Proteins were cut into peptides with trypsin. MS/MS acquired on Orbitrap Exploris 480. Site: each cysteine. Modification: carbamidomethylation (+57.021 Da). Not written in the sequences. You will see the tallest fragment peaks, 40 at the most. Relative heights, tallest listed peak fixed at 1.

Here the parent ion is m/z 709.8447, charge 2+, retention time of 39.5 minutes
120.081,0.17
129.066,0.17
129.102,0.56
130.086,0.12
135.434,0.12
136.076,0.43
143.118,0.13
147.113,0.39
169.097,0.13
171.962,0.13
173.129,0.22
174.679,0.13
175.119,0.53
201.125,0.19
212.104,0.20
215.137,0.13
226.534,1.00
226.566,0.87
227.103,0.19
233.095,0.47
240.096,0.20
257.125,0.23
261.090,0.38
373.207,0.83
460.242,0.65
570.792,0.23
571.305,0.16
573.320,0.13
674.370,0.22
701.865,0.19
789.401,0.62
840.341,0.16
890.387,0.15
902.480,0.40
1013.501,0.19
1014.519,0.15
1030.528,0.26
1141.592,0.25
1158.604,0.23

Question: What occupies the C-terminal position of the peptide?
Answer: Lysine [K].

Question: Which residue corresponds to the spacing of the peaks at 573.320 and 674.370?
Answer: The gap is 101.050, which matches threonine (T), residue mass 101.048.

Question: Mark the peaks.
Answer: y1-H2O+ at 129.10 | y1-NH3+ at 130.09 | y1+ at 147.11 | internal-LS-CO at 173.13 | internal-LS at 201.13 | internal-TL at 215.14 | internal-PE at 227.10 | a2+ at 233.10 | internal-QQ at 257.13 | b2+ at 261.09 | y3+ at 373.21 | y4+ at 460.24 | y10-H2O++ at 570.79 | y5+ at 573.32 | y6+ at 674.37 | y7+ at 789.40 | y8+ at 902.48 | y9-NH3+ at 1013.50 | y9+ at 1030.53 | y10-NH3+ at 1141.59 | y10+ at 1158.60

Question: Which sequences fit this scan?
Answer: MEQQLDTLSPEK (99%)